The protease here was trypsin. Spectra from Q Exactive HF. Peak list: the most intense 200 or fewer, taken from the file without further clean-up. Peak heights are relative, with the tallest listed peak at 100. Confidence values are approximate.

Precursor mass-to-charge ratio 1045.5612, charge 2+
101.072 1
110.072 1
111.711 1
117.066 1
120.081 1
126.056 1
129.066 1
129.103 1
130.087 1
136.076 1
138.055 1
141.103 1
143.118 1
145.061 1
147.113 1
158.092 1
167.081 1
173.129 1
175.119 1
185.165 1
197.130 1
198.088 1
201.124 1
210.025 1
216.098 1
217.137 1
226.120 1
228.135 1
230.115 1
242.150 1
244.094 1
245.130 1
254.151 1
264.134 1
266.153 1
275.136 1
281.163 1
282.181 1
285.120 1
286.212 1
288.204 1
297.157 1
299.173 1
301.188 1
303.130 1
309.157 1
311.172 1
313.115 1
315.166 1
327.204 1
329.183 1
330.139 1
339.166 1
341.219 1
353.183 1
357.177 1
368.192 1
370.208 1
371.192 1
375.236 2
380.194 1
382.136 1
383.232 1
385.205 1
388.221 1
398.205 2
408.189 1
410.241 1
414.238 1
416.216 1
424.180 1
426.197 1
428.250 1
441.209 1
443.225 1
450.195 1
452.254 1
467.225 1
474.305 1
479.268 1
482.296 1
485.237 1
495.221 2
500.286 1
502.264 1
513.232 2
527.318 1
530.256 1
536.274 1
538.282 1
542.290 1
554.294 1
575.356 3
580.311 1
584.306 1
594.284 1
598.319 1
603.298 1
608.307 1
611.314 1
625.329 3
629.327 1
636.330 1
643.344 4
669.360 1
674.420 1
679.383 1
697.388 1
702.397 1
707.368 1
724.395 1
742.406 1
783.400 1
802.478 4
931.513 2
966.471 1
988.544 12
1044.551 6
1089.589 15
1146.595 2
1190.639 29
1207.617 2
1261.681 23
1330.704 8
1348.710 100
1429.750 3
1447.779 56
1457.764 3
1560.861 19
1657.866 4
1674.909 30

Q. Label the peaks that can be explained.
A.
y1	175.119
y2	288.204
y3	375.236
y4	474.305
y5	575.356
y6	674.420
y7	802.478
y8	931.513
y9	988.544
y10	1089.589
y11	1190.639
y12	1261.681
y13	1348.710
y14	1447.779
y14 2+	724.395
y15	1560.861
y16	1674.909
b2	145.061
b3	216.098
b4	303.130
b5	416.216
b6	530.256
b7	643.344
b8	742.406
y1-NH3	158.092
y13-H2O	1330.704
y14-H2O	1429.750
y16-NH3	1657.866
b3-H2O	198.088
b4-H2O	285.120
b5-H2O	398.205
b6-NH3	513.232
b7-H2O	625.329
a2	117.066
a4	275.136
a5	388.221
a6	502.264
internal GA	129.066
internal SI-CO	173.129
internal SI	201.124
internal IN	228.135
internal SIN-H2O	297.157
internal QVT-H2O	311.172
internal SIN	315.166
internal NLV	327.204
internal QVT	329.183
internal EQV-H2O	339.166
internal INL	341.219
internal EQV	357.177
internal NLVS	414.238
internal SINL	428.250
imm(Q)	101.072

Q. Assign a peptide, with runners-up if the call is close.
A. SGASINLVSATTGEQVTVSLR
Confidence in the match: high

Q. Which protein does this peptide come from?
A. cAMP-dependent protein kinase (BN1205_058750, A0A0F7UTN6, Toxoplasma gondii), residues 362 to 382; number of other genes with the same peptide: 6.

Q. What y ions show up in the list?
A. y1, y2, y3, y4, y5, y6, y7, y8, y9, y10, y11, y12, y13, y14, y15 and y16.